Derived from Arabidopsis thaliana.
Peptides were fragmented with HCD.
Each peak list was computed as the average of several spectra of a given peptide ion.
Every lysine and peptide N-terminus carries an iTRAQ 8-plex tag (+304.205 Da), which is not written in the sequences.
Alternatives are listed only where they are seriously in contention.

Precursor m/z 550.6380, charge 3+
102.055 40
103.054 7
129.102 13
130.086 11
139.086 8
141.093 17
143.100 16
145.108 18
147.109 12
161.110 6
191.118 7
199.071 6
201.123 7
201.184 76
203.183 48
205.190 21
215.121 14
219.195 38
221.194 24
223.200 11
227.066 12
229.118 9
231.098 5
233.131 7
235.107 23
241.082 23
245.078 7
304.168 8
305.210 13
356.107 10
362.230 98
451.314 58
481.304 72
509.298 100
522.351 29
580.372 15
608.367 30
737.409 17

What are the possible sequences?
{"GFVEEDFAK": "99%"}

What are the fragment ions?
Imm-E: 102.055
int(VE-CO): 201.123
int(ED-H2O): 227.066
int(VE): 229.118
int(ED): 245.078
tag ion: 305.210
b1: 362.230
y1: 451.314
a2: 481.304
b2: 509.298
y2: 522.351
a3: 580.372
b3: 608.367
b4: 737.409

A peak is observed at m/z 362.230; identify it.
For m/z 362.230, the assignment is b1: the first residue (G), charge 1+.

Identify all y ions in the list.
y1 and y2.

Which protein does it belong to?
Serine hydroxymethyltransferase 1, mitochondrial (SHM1, Q9SZJ5), residues 440 to 448.